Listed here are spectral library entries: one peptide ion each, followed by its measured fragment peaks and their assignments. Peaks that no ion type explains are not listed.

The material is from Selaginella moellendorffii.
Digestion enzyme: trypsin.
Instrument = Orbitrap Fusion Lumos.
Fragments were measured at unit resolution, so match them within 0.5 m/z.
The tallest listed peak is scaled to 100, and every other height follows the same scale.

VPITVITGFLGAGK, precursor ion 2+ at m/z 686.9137
mz: 492.51; ab: 24; id: b5-H2O
mz: 510.48; ab: 24; id: b5
mz: 623.55; ab: 17; id: b6
mz: 637.66; ab: 66; id: y13^2
mz: 649.52; ab: 47; id: y7
mz: 650.49; ab: 17; id: y7 M+1
mz: 678.22; ab: 67; id: prec-H2O^2
mz: 706.68; ab: 16; id: b7-H2O
mz: 750.44; ab: 57; id: y8
mz: 751.60; ab: 25; id: y8 M+1
mz: 781.62; ab: 31; id: b8
mz: 863.70; ab: 100; id: y9
mz: 864.74; ab: 48; id: y9 M+1
mz: 962.90; ab: 27; id: y10
mz: 1063.89; ab: 41; id: y11
Reliability: 99%

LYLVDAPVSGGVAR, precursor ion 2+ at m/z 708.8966
mz: 277.20; ab: 11; id: b2
mz: 390.27; ab: 26; id: b3
mz: 489.58; ab: 15; id: b4
mz: 571.01; ab: 23; id: y12^2
mz: 604.49; ab: 18; id: b5
mz: 647.48; ab: 12; id: a6
mz: 652.48; ab: 14; id: y13^2
mz: 675.47; ab: 44; id: b6
mz: 676.50; ab: 17; id: b6 M+1
mz: 742.62; ab: 100; id: y8
mz: 743.59; ab: 22; id: y8 M+1
mz: 813.63; ab: 34; id: y9
mz: 814.77; ab: 10; id: y9 M+1
mz: 871.76; ab: 13; id: b8
mz: 928.67; ab: 90; id: y10
mz: 929.68; ab: 41; id: y10 M+1
mz: 1027.83; ab: 43; id: y11
mz: 1028.78; ab: 24; id: y11 M+1
mz: 1140.87; ab: 17; id: y12
mz: 1141.92; ab: 11; id: y12 M+1
Reliability: 99%

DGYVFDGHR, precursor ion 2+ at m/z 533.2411
mz: 336.14; ab: 47; id: b3
mz: 365.74; ab: 11; id: y6^2
mz: 369.17; ab: 24; id: y3
mz: 435.37; ab: 16; id: b4
mz: 447.51; ab: 16; id: y7^2
mz: 475.89; ab: 54; id: y8^2
mz: 484.44; ab: 26; id: y4
mz: 485.37; ab: 8; id: y4 M+1
mz: 524.59; ab: 93; id: prec-H2O^2
mz: 631.40; ab: 100; id: y5
mz: 632.50; ab: 33; id: y5 M+1
mz: 730.50; ab: 65; id: y6
mz: 731.52; ab: 20; id: y6 M+1
mz: 891.66; ab: 8; id: b8
Reliability: 99%